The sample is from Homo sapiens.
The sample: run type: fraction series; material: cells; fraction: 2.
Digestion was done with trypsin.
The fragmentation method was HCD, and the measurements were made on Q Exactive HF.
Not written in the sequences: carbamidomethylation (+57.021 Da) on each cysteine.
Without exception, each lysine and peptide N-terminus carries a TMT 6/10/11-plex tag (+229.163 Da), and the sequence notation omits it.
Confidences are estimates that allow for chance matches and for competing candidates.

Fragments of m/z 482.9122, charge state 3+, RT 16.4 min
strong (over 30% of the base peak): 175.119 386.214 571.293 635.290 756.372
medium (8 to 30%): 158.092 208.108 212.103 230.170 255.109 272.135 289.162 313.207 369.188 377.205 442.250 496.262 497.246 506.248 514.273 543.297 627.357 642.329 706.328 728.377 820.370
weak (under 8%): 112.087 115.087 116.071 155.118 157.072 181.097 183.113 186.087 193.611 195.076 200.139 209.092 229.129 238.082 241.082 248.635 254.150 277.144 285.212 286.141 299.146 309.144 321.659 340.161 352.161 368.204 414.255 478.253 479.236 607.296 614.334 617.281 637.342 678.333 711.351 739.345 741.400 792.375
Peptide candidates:
#1 M[Oxidation]EEANIQPNR [0.99]
Formula: C56[13C]4H100N17[15N]O21S
Theoretical neutral mass: 1445.7136 Da
Error: +0.8 ppm
Share of listed intensity explained: 75%
Cleavages seen: 9 of 9
Residues the ladder does not order: none
Annotated peaks: 112.09 = imm. R-NH3, 158.09 = y1-NH3, 175.12 = y1, 186.09 = int AN, 193.61 = y3^2, 212.10 = int PN, 230.17 = cleaved tag, 272.14 = y2-NH3, 289.16 = y2, 340.16 = int QPN, 368.20 = y3-H2O, 369.19 = y3-NH3, 377.21 = b1, 386.21 = y3, 442.25 = b2-CH4SO, 478.25 = a2, 496.26 = y4-H2O, 497.25 = y4-NH3, 506.25 = b2, 514.27 = y4, 571.29 = b3-CH4SO, 607.30 = a3, 617.28 = b3-H2O, 627.36 = y5, 635.29 = b3, 642.33 = b4-CH4SO, 678.33 = a4, 706.33 = b4, 741.40 = y6, 756.37 = b5-CH4SO, 792.38 = a5, 820.37 = b5